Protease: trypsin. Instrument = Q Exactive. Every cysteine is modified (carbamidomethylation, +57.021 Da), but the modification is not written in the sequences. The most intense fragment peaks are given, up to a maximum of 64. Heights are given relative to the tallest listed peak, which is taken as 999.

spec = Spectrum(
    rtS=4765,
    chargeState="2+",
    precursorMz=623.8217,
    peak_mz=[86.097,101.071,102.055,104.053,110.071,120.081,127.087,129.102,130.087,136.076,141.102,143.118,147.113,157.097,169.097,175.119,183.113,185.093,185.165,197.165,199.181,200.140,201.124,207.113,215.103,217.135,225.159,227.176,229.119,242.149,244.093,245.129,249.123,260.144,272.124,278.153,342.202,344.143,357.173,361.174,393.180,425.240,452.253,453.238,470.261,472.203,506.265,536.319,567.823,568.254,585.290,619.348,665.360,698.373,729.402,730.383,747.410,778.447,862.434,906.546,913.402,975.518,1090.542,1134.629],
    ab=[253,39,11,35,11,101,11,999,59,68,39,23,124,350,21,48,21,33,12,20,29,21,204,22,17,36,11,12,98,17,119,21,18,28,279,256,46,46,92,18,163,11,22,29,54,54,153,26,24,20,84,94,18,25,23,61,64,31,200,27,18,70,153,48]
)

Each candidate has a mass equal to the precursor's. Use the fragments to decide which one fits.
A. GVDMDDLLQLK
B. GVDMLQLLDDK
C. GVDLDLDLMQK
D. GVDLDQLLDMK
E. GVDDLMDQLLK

D - GVDLDQLLDMK. Counting the matched b and y ions gives 5 for A, 5 for B, 7 for C, 11 for D and 6 for E.

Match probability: 99%
Fragment assignments: y1 = 147.113; y2 = 278.153; y3 = 393.180; y4 = 506.265; y5 = 619.348; y6 = 747.410; y7 = 862.434; y8 = 975.518; y9 = 1090.542; b2 = 157.097; b3 = 272.124; y1-NH3 = 130.087; y2-H2O = 260.144; y6-H2O = 729.402; y6-NH3 = 730.383; a2 = 129.102; internal LL-CO = 199.181; internal DL-CO = 201.124; internal VD = 215.103; internal LL = 227.176; internal DL = 229.119; internal QL = 242.149; internal DQ = 244.093; internal LLD = 342.202; internal DLD = 344.143; internal LDQL = 470.261; internal DLDQ = 472.203; immonium L/I = 86.097; immonium Q = 101.071; immonium M = 104.053